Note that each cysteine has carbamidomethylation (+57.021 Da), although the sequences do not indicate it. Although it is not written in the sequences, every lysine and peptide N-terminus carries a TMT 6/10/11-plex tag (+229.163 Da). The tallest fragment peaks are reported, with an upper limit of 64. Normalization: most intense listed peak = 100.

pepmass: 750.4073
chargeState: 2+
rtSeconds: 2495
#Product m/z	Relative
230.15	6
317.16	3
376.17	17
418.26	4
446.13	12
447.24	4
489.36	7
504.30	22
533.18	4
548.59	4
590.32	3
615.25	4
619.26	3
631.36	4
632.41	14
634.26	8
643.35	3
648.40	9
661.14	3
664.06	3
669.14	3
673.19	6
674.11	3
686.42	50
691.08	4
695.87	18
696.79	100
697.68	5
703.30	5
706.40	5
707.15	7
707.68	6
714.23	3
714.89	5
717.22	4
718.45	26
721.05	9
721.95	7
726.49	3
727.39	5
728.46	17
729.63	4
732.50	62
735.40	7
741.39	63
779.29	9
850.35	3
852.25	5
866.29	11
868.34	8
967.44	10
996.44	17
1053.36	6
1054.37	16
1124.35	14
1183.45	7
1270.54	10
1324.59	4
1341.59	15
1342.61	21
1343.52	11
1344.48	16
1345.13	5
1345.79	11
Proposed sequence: SESTSFQGAK
Estimated confidence: firm
Formula: C59[13C]8H108N14[15N]2O22 | Calculated mass: 1498.8033 Da | Intensity explained: 35% | Bond coverage: 9 of 9 | From protein: Protein ELFN1 (Elfn1, Q8C8T7) | Protein's organism: Mus musculus | Precursor neutral mass: 1498.800 Da
Peak assignments: 741.39 parent-H2O^2, 504.30 y3, 996.44 b7, 376.17 y1, 1054.37 y8, 632.41 y4, 1124.35 b9, 446.13 b2, 866.29 y6, 967.44 y7, 779.29 y5, 721.05 b5, 868.34 b6, 634.26 b4, 1183.45 y9, 1053.36 b8, 703.30 b5-H2O, 533.18 b3, 418.26 a2, 615.25 y4-NH3, 850.35 b6-H2O, 317.16 b1

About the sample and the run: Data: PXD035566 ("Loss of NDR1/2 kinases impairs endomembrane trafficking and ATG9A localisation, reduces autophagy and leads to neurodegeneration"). The sample was sourced from Mus musculus. The sample: strain: C57BL/6J background; material: hippocampus; time: postnatal day 20; extract: total proteome (phospho-enrichment flow-through), high-pH reversed-phase fraction; tmt mix: 5 control and 5 Ndr1/2 double knockout hippocampi; fraction: high-pH fraction 4. The proteins underwent trypsin digestion. How were the spectra acquired? On Orbitrap Eclipse, using CID. Fragments were measured at unit resolution, so match them within 0.5 m/z.